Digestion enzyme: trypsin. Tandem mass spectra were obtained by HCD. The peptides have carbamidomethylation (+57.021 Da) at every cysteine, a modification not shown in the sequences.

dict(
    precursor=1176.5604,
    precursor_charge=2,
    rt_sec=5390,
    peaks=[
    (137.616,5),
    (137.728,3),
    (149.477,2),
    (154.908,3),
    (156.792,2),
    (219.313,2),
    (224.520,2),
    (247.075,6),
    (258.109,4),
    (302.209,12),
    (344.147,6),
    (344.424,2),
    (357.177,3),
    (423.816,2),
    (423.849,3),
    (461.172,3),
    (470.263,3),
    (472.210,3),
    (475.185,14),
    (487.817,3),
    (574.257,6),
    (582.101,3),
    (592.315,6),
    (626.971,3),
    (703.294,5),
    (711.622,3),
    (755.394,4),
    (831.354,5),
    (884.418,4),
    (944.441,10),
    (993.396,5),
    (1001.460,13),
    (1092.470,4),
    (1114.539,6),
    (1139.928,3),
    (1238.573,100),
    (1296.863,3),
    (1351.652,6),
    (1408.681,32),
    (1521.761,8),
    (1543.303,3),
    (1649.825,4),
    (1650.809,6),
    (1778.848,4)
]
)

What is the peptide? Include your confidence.
* MDLDVEQLGIPEQEYSCVVK (99%)

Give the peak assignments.
y10 (1238.573); y12 (1408.681); b4 (475.185); b9 (1001.460); b8 (944.441); y13 (1521.761); b10 (1114.539); y11 (1351.652); DLD internal (344.147); y5 (592.315); b5 (574.257); b2 (247.075); b7 (831.354); b6 (703.294); y7 (884.418); y15 (1778.848); y14 (1649.825); EQ internal (258.109); VEQ internal (357.177); VEQL internal (470.263)